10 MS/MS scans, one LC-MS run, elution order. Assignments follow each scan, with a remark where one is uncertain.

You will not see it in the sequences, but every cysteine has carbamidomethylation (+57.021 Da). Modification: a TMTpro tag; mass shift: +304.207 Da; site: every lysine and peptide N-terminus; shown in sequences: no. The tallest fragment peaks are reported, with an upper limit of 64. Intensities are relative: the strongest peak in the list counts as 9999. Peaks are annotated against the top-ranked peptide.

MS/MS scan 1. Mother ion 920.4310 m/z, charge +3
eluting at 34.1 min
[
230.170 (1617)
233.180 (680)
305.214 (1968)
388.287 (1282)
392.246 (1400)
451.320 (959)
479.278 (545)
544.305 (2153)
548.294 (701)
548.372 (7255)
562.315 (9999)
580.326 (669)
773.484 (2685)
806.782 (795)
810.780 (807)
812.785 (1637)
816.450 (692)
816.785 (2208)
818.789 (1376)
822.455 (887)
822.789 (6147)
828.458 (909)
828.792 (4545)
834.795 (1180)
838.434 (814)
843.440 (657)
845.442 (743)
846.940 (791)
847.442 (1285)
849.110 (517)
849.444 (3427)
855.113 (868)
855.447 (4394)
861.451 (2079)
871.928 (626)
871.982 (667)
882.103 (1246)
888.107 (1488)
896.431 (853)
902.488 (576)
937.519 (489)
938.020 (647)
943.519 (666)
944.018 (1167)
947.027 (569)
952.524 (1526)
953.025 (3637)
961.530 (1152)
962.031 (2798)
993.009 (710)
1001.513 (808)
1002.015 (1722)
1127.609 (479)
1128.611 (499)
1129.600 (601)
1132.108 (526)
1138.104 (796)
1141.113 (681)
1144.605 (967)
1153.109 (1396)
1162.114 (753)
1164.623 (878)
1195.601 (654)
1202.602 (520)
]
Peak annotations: {"whole tag": 305.214, "b1": 392.246, "y1": 451.320, "b2": 479.278, "y2": 548.372, "b3-H3PO4": 562.315, "y4": 773.484, "y15-H3PO4 2+": 1001.513, "y15-H3PO4 2+ 13C": 1002.015, "b8-H3PO4": 1127.609, "b8-H3PO4 13C": 1128.611}
Likeliest peptide: SST(ph)PPRQSPS(ph)RSSS(ph)PQPK [0.15]; alternatively SST(ph)PPRQSPSRS(ph)SS(ph)PQPK [0.10]; alternatively SST(ph)PPRQSPSRSS(ph)S(ph)PQPK [0.10]; alternatively SSTPPRQS(ph)PS(ph)RSSS(ph)PQPK [0.05]

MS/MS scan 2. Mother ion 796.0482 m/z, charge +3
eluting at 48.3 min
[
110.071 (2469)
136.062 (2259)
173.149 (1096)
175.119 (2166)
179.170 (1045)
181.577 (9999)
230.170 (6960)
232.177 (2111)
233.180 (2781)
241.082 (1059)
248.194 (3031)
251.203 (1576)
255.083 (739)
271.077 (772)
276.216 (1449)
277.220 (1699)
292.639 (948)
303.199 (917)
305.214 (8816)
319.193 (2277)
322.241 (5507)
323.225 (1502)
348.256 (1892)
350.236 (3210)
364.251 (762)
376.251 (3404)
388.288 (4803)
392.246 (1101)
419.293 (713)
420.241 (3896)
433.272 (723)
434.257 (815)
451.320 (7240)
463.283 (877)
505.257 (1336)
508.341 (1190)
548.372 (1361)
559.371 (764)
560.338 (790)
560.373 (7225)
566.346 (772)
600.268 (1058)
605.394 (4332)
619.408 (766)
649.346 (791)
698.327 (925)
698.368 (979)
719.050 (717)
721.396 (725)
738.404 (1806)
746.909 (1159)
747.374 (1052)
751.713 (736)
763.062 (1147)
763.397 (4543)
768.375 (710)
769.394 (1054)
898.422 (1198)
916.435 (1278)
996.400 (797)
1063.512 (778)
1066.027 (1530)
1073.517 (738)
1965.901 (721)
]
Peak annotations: none
Likeliest peptide: no peptide assigned

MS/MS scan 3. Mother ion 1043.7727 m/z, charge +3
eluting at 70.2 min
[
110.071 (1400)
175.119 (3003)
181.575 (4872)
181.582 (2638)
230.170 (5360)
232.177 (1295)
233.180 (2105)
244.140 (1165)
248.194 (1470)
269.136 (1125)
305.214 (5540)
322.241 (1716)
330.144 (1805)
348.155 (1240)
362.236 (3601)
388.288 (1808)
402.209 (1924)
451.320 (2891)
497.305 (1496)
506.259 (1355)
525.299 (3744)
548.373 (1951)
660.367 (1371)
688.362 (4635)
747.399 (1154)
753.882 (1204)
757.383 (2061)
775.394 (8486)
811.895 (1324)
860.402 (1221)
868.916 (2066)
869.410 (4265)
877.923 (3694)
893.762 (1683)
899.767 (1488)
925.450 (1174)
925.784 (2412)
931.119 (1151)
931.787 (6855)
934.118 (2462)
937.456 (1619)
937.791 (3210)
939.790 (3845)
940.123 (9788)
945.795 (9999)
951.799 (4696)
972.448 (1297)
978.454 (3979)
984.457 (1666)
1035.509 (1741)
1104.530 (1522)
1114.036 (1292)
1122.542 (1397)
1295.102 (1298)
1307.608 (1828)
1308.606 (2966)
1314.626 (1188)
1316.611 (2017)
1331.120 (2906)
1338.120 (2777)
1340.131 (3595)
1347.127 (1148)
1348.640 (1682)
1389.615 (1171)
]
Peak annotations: {"y1": 175.119, "y2-H3PO4": 244.140, "whole tag": 305.214, "int(YSP-H2O)": 330.144, "int(YSP)": 348.155, "b1": 362.236, "y4-H3PO4": 402.209, "a2": 497.305, "b2": 525.299, "a3": 660.367, "b3": 688.362, "a4": 747.399, "b4-H2O": 757.383, "b4": 775.394, "b6": 1035.509, "b7-H2O": 1104.530, "b7": 1122.542}
Likeliest peptide: GYYSPYSVS(ph)GSGSTAGSRTGS(ph)RTGS(ph)R [0.15]; alternatively GYYSPYSVSGSGSTAGS(ph)RTGS(ph)RTGS(ph)R [0.15]; alternatively GYYSPYSVSGSGS(ph)TAGSRTGS(ph)RTGS(ph)R [0.10]; alternatively GYYSPYSVSGS(ph)GSTAGSRTGS(ph)RTGS(ph)R [0.10]

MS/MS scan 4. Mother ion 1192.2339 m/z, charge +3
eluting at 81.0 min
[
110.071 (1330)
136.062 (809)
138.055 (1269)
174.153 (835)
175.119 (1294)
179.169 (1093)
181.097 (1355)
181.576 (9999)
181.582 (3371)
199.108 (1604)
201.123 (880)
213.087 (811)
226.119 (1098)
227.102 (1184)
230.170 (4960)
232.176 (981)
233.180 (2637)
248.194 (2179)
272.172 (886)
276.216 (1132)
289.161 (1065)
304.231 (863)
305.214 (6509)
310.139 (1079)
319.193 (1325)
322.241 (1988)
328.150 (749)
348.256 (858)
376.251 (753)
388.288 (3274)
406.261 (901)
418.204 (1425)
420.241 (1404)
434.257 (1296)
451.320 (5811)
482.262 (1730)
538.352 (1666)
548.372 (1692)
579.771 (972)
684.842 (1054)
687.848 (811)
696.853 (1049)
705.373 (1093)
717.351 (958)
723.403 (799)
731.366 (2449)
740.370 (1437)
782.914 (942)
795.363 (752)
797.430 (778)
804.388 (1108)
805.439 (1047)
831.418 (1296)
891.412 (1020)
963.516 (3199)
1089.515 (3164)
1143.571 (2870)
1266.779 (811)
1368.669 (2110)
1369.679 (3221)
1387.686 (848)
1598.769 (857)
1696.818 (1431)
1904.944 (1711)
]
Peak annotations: {"y2": 289.161, "whole tag": 305.214, "int(PTE-H2O)": 310.139, "int(PTE)": 328.150, "y3": 418.204, "b6 2+": 482.262, "y11-H3PO4 2+": 579.771, "y13-H3PO4 2+": 684.842, "b11-H2O 2+": 687.848, "b11 2+": 696.853, "y6": 717.351, "b12-H2O 2+": 731.366, "b12 2+": 740.370, "y7": 804.388, "b14-H2O 2+": 831.418, "y8": 891.412, "b6": 963.516, "y10": 1089.515, "y13-H3PO4": 1368.669, "y13-H3PO4 13C": 1369.679, "y15-H3PO4": 1598.769}
Likeliest peptide: RSNSVDTGPSSSLSTPTEPLS(ph)PTSSLGEERN selected as M+1 [0.80]

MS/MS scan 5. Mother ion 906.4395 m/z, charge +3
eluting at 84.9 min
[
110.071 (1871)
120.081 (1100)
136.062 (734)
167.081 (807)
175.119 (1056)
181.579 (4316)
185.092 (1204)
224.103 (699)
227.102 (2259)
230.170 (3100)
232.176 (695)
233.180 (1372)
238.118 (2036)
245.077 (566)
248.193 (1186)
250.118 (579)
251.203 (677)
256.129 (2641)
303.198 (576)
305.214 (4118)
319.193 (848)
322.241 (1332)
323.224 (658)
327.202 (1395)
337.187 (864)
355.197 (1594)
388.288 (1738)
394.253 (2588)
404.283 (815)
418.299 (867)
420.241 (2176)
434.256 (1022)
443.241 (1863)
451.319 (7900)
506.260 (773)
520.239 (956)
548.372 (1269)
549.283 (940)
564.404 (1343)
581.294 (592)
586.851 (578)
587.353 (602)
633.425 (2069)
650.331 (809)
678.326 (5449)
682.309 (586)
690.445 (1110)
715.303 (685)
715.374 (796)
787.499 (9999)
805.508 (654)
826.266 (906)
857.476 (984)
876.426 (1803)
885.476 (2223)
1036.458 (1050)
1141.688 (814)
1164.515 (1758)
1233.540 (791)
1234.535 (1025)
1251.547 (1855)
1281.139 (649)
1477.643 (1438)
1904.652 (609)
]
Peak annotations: {"int(SP-H2O)": 167.081, "int(SP)": 185.092, "int(EP)": 227.102, "int(PSA-H2O)": 238.118, "int(PSA)": 256.129, "whole tag": 305.214, "int(PSAV)": 355.197, "y5-H3PO4 2+": 394.253, "b1": 420.241, "y5 2+": 443.241, "y1": 451.319, "b2": 549.283, "y2": 564.404, "int(PEPSAV)": 581.294, "y3-H3PO4": 633.425, "a3": 650.331, "b3": 678.326, "y4-H3PO4": 690.445, "y5-H3PO4": 787.499, "b5": 876.426, "y5": 885.476, "b6": 1036.458, "y9-H3PO4": 1141.688, "b7": 1164.515, "b8-H2O": 1233.540, "b8-H2O 13C": 1234.535, "b8": 1251.547, "b10": 1477.643}
Likeliest peptide: DEEPTCQSPEPSAVPGS(ph)LK selected as M+1 [0.99]
Calculated mass: 2715.2960 Da; Protein: Protein Niban 1 (Niban1, Q3UW53); Organism: Mus musculus

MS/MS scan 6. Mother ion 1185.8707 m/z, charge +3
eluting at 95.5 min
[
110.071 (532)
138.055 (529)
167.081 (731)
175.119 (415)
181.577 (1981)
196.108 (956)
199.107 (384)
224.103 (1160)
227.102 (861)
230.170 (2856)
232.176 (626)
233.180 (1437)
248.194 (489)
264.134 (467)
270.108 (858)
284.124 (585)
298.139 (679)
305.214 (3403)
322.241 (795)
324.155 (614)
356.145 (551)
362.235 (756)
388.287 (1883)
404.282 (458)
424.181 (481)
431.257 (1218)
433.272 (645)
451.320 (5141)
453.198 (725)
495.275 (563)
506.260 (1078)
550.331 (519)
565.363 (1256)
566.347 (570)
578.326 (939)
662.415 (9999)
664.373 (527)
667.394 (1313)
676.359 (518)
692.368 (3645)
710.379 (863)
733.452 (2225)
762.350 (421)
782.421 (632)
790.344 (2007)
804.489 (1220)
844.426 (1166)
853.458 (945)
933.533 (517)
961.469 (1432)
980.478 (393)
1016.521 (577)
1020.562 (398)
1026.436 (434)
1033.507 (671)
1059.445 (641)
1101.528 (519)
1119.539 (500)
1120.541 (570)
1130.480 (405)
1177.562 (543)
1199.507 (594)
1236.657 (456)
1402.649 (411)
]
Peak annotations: {"int(PE-CO)": 199.107, "int(PE)": 227.102, "int(PGD)": 270.108, "int(GPE)": 284.124, "int(PEA)": 298.139, "whole tag": 305.214, "int(PPE)": 324.155, "int(PEE)": 356.145, "b1": 362.235, "b2-H3PO4": 431.257, "y1": 451.320, "int(PPEE)": 453.198, "y2": 565.363, "b3-H3PO4": 578.326, "y3": 662.415, "b4-H3PO4": 692.368, "y4": 733.452, "a4": 762.350, "b4": 790.344, "y5": 804.489, "y14 2+": 844.426, "y6": 933.533, "b7-H3PO4": 961.469, "y7": 1020.562, "b7": 1059.445, "b9-H3PO4": 1119.539, "b9-H3PO4 13C": 1120.541, "b8": 1130.480, "b9-H2O": 1199.507, "b12-H3PO4": 1402.649}
Likeliest peptide: GS(ph)FNPGDASGPEAAGS(ph)PPEEGGTSEAAPNK selected as M+2 [0.85]
Calculated mass: 3552.5580 Da; Protein: Rho GTPase-activating protein 45 (Arhgap45, Q3TBD2); Organism: Mus musculus

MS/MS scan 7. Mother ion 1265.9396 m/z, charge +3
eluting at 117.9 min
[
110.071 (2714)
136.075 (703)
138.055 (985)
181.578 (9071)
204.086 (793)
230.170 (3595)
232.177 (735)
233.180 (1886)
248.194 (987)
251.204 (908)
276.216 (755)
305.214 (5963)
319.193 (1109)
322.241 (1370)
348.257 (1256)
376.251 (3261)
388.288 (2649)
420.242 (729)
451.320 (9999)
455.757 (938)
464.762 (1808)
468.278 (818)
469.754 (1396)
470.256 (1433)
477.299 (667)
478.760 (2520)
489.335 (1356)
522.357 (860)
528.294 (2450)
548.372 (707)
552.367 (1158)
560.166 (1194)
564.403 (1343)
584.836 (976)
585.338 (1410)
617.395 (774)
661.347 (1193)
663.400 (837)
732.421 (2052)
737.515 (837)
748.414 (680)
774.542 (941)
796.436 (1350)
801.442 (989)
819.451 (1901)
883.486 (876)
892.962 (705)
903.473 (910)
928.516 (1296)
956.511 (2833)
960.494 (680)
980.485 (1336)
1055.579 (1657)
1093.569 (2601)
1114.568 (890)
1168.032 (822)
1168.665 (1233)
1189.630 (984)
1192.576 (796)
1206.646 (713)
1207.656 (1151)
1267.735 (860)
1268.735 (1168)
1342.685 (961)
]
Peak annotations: {"immonium H": 110.071, "whole tag": 305.214, "a1": 348.257, "b1": 376.251, "y1": 451.320, "b6-H2O 2+": 469.754, "b6-H2O 2+ 13C": 470.256, "b6 2+": 478.760, "b2": 489.335, "b7 2+": 528.294, "y2": 552.367, "b8 2+": 584.836, "b8 2+ 13C": 585.338, "b3": 617.395, "y3-H2O": 663.400, "b4": 732.421, "y4": 796.436, "b5-H2O": 801.442, "b5": 819.451, "a6": 928.516, "b6": 956.511, "y6-H3PO4": 980.485, "b7": 1055.579, "y7-H3PO4": 1093.569, "b8": 1168.665, "y8-H3PO4": 1206.646, "y8-H3PO4 13C": 1207.656, "b9": 1267.735, "b9 13C": 1268.735}
Likeliest peptide: ALQDSHVIVEGGSGEGQGS(ph)PSLLLS(ph)DDETK selected as M+2 [0.60]; alternatively ALQDSHVIVEGGSGEGQGSPS(ph)LLLS(ph)DDETK selected as M+2 [0.20]; alternatively ALQDSHVIVEGGS(ph)GEGQGSPSLLLS(ph)DDETK selected as M+2 [0.15]
Protein: TBC1 domain family member 9B (Tbc1d9b, Q5SVR0); Organism: Mus musculus

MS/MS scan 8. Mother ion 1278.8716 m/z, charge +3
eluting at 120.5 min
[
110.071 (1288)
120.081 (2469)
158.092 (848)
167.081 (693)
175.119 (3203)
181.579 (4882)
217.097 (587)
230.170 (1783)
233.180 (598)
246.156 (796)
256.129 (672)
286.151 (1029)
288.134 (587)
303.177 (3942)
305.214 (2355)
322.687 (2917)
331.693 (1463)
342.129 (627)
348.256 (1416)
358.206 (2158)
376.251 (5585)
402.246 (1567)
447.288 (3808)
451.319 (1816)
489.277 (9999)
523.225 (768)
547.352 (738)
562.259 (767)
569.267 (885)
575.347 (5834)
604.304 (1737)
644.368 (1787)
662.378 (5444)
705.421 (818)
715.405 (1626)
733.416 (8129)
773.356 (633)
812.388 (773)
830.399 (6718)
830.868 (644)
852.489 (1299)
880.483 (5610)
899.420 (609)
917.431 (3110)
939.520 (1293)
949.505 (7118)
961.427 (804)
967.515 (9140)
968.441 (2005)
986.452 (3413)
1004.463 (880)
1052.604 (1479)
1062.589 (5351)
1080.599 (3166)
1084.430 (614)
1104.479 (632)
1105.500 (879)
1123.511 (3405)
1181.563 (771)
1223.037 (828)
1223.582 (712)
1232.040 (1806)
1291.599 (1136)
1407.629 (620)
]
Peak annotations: {"immonium H": 110.071, "immonium F": 120.081, "y1-NH3": 158.092, "y1": 175.119, "y2": 246.156, "y3-NH3": 286.151, "y3": 303.177, "whole tag": 305.214, "int(PED)": 342.129, "a1": 348.256, "b1": 376.251, "y4": 402.246, "b2": 447.288, "y5": 489.277, "a3": 547.352, "y11-H3PO4 2+": 562.259, "b3": 575.347, "y6": 604.304, "b4-H2O": 644.368, "b4": 662.378, "a5": 705.421, "b5-H2O": 715.405, "b5": 733.416, "y8-H2O": 812.388, "y8": 830.399, "a6": 852.489, "b6": 880.483, "y9-H2O": 899.420, "y9": 917.431, "a7": 939.520, "b7-H2O": 949.505, "b7": 967.515, "y10-H3PO4": 986.452, "a8": 1052.604, "b8-H2O": 1062.589, "b8": 1080.599, "y10": 1084.430, "y11-H3PO4": 1123.511}
Likeliest peptide: AAQSAFSIPS(ph)AGGGGGPYGSQDS(ph)VHS(ph)SPEDSVGAR [0.20]; alternatively AAQSAFSIPS(ph)AGGGGGPYGS(ph)QDSVHS(ph)SPEDSVGAR [0.15]; alternatively AAQSAFSIPSAGGGGGPYGS(ph)QDS(ph)VHSS(ph)PEDSVGAR [0.10]; alternatively AAQSAFSIPSAGGGGGPYGS(ph)QDS(ph)VHS(ph)SPEDSVGAR [0.10]

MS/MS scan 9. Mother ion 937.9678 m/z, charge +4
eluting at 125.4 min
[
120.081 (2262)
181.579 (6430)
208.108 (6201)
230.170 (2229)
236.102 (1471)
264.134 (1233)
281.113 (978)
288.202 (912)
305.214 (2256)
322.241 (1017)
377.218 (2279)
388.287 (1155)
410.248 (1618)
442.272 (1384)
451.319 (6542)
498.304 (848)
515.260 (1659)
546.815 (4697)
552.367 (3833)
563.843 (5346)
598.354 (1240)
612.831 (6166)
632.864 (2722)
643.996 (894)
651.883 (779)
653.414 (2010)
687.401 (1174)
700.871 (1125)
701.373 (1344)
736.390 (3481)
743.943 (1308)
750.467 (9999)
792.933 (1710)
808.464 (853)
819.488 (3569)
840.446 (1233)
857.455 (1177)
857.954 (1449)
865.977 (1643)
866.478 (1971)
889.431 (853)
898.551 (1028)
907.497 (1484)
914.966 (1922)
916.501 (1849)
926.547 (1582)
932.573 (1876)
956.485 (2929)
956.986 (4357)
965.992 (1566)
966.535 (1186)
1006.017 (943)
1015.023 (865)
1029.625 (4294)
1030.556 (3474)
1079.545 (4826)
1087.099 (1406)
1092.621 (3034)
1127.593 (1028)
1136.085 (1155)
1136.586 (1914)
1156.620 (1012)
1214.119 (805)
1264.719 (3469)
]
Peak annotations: {"whole tag": 305.214, "y5-H3PO4 2+": 410.248, "b1": 442.272, "y1": 451.319, "b7-H3PO4 2+": 546.815, "y2": 552.367, "y8-H3PO4 2+": 563.843, "y8 2+": 612.831, "b14 3+": 643.996, "b9-H3PO4 2+": 651.883, "y3": 653.414, "b10-H3PO4 2+": 687.401, "b9 2+": 700.871, "b9 2+ 13C": 701.373, "b10 2+": 736.390, "b11-H3PO4 2+": 743.943, "y4": 750.467, "b11 2+": 792.933, "y5-H3PO4": 819.488, "b12 2+": 857.455, "b12 2+ 13C": 857.954, "b13-H3PO4 2+": 865.977, "b13-H3PO4 2+ 13C": 866.478, "a5": 898.551, "b13 2+": 914.966, "b14-H3PO4 2+": 916.501, "b5": 926.547, "y6-H3PO4": 932.573, "b14-H2O 2+": 956.485, "b14-NH3 2+": 956.986, "b15-H2O 2+": 1006.017, "b15 2+": 1015.023, "y7-H3PO4": 1029.625, "y6": 1030.556, "b16 2+": 1079.545, "b17-H3PO4 2+": 1087.099, "b7-H3PO4": 1092.621, "y7": 1127.593, "b17 2+": 1136.085, "b17 2+ 13C": 1136.586, "b19-H3PO4 2+": 1214.119}
Likeliest peptide: HQVRTPS(ph)PLALEDTVELSS(ph)PPLS(ph)PTTK [0.85]; alternatively HQVRTPS(ph)PLALEDTVELS(ph)SPPLS(ph)PTTK [0.10]
Calculated mass: 3747.8424 Da; Protein: Lymphocyte-specific protein 1 (Lsp1, P19973); Organism: Mus musculus

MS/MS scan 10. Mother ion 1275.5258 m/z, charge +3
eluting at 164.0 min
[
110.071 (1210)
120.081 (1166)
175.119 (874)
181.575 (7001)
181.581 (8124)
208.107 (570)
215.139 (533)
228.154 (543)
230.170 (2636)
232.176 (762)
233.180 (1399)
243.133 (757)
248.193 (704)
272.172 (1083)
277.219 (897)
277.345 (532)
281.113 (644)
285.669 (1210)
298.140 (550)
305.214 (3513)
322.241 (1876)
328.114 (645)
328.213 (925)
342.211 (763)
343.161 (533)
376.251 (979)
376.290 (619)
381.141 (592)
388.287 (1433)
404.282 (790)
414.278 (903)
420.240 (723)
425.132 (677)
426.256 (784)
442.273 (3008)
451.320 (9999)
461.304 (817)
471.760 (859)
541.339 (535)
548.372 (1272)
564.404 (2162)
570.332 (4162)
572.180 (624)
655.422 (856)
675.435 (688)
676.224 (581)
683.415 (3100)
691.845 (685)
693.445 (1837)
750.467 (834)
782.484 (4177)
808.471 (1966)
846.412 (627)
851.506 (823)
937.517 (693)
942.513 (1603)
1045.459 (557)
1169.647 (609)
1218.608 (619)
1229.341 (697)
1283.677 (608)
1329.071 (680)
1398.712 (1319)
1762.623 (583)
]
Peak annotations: {"immonium H": 110.071, "int(EI-CO)": 215.139, "int(EI)": 243.133, "b2 2+": 285.669, "whole tag": 305.214, "b3 2+": 342.211, "int(NDL)": 343.161, "a1": 414.278, "b1": 442.273, "y1": 451.320, "b5 2+": 471.760, "y2": 564.404, "b2": 570.332, "a3": 655.422, "y3-H2O": 675.435, "b3": 683.415, "y3": 693.445, "b4": 782.484, "y4": 808.471, "y5": 937.517, "b5": 942.513, "b7": 1169.647, "b8": 1283.677, "b9": 1398.712}
Likeliest peptide: HQIVCINNDLS(ph)EEES(ph)DDES(ph)EEDEIK [0.80]

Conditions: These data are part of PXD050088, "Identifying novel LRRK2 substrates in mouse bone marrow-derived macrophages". The sample material stems from Mus musculus. Cells lysed in urea buffer, reduced, alkylated, digested with LysC and trypsin, TMTpro 16-plex labelled and pooled. Phosphopeptides enriched by sequential metal oxide affinity chromatography (SMOAC), basic reversed-phase fractionated, analysed on an Orbitrap Eclipse with HCD MS2 or SPS MS3. Sample conditions: material: bone marrow-derived macrophages. Digestion was done with trypsin. Instrument and fragmentation method: Orbitrap Eclipse, HCD.